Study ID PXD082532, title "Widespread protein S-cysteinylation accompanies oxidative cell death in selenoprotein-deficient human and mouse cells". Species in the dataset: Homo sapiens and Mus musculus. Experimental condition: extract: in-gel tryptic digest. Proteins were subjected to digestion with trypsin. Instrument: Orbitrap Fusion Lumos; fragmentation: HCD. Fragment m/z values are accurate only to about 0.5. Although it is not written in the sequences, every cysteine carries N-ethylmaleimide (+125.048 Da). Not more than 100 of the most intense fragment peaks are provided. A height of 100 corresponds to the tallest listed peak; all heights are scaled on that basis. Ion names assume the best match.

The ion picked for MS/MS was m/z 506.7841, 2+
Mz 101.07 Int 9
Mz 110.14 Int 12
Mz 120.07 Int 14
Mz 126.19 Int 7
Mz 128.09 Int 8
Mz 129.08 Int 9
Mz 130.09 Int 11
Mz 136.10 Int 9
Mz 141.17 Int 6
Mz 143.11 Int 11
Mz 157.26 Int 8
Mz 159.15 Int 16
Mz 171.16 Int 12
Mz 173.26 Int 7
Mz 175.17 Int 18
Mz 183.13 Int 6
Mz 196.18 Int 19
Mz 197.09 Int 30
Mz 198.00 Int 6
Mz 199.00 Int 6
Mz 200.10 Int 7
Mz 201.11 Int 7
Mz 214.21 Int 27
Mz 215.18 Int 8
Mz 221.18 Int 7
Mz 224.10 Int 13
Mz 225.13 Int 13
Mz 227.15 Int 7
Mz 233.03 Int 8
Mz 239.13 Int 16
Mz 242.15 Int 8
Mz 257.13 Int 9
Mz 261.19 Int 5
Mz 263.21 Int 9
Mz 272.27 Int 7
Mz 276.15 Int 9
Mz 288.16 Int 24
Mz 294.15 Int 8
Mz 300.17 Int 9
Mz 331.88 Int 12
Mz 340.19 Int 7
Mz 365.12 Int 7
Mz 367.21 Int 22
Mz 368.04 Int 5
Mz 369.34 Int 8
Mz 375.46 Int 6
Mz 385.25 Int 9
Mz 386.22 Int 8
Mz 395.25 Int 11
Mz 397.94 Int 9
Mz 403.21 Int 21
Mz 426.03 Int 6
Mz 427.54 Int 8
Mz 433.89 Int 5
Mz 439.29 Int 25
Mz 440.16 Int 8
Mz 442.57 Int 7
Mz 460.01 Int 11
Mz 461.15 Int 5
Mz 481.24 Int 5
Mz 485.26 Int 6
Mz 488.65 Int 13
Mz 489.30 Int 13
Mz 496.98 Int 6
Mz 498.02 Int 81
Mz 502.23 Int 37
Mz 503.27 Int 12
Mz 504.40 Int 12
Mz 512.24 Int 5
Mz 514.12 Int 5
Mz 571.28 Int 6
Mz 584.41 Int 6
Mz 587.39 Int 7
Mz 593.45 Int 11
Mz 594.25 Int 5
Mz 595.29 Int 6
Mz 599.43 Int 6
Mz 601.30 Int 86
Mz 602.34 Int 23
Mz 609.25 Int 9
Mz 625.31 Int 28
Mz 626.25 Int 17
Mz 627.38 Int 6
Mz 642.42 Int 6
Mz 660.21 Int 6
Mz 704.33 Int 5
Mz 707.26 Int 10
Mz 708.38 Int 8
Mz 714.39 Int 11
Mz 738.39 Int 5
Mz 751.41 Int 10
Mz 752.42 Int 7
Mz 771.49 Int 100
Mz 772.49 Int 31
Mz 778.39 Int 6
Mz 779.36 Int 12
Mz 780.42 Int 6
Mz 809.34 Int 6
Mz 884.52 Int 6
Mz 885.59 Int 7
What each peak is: 175.17 = y1; 403.21 = y2; 502.23 = y3; 601.30 = y4; 714.39 = y5; 771.49 = y6; 884.52 = y7; 242.15 = b2; 385.25 = y2-18; 485.26 = y3-17; 224.10 = b2-18; 225.13 = b2-17; 395.25 = b4-17; 593.45 = b6-17; 101.07 = a1; 214.21 = a2; 498.02 = p-18^2; 503.27 = y3 iso1; 594.25 = b6-17 iso1; 602.34 = y4 iso1; 772.49 = y6 iso1
Potential peptides: {"QLGLVVCR": "99%"}
Formula: C44H77N13O12S; Calculated mass: 1011.5535 Da; Backbone bonds with an ion: 7 of 7; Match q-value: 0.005; Neutral mass: 1011.554 Da